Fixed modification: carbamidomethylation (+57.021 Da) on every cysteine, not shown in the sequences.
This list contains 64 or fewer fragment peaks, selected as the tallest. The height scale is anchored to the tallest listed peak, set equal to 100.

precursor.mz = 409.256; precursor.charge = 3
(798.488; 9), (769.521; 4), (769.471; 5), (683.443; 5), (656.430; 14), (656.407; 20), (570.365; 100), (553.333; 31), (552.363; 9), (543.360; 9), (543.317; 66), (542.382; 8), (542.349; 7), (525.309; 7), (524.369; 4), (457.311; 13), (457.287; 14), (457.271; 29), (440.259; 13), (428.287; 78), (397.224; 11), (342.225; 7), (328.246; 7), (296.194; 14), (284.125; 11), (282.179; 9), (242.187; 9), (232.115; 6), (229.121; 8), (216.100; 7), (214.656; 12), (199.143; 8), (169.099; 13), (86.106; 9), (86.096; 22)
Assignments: 570.365 b5, 428.287 y4, 543.317 y5, 553.333 b5-NH3, 457.271 b4, 86.096 L/I immonium, 656.407 y6, 169.099 int PA, 284.125 int DPA, 242.187 b2, 229.121 int ID, 216.100 int SQ, 342.225 b6^2, 525.309 y5-H2O, 683.443 b6, 769.471 y7
Putative IDs: {"KLSQLIDPAIK": "firm, 99%"}
Intensity explained: 70%
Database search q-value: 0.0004
Neutral mass: 1224.746 Da

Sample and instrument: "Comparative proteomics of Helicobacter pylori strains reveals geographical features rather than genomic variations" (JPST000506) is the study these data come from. Conditions of this sample: organism: Helicobacter pylori. The digesting enzyme was trypsin.